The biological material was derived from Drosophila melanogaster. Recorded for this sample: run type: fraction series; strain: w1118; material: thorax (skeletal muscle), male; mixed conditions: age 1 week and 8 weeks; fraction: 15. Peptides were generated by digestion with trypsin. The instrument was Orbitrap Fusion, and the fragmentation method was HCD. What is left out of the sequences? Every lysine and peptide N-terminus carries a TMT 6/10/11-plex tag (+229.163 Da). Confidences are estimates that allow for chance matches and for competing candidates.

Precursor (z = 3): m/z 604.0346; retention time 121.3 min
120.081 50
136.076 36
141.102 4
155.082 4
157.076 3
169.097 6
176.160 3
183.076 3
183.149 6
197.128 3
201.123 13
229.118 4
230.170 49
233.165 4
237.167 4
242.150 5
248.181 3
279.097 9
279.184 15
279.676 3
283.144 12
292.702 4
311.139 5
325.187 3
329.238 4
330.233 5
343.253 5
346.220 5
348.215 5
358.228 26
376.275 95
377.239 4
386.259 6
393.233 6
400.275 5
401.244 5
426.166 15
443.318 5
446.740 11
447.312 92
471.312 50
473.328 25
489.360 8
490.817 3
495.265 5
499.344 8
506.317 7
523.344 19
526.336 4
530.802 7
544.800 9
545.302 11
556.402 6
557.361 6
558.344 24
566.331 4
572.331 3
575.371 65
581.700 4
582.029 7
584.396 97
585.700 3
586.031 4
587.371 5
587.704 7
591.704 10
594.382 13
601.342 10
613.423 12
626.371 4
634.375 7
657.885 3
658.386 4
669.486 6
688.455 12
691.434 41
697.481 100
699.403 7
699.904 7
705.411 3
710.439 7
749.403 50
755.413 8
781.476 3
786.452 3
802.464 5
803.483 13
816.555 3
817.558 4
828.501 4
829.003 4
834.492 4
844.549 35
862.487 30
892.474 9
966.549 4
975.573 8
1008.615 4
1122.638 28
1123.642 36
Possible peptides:
#1 QLLIFYDIQAK (99%)
Monoisotopic mass: 1809.0806 Da
Share of listed intensity explained: 63%
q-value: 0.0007
Protein: Apolipoprotein lipid transfer particle (Apoltp, Q7KTG2)
Location: 1490-1500
Order taken from the database: none
Peak assignments: 376.28 y1+, 447.31 y2+, 575.37 y3+, 688.46 y4+, 803.48 y5+, 966.55 y6+, 358.23 b1+, 471.31 b2+, 584.40 b3+, 697.48 b4+, 844.55 b5+, 1122.64 b7+, 557.36 y3-H2O+, 558.34 y3-NH3+, 279.68 y3-NH3++, 786.45 y5-NH3+, 330.23 a1+, 443.32 a2+, 556.40 a3+, 669.49 a4+, 816.56 a5+, 201.12 int. DI-CO, 229.12 int. DI, 242.15 int. IQ, 279.10 int. YD, 283.14 int. FY-CO, 311.14 int. FY, 426.17 int. FYD, 120.08 imm F, 136.08 imm Y, 230.17 whole tag, 1123.64 b7+ iso1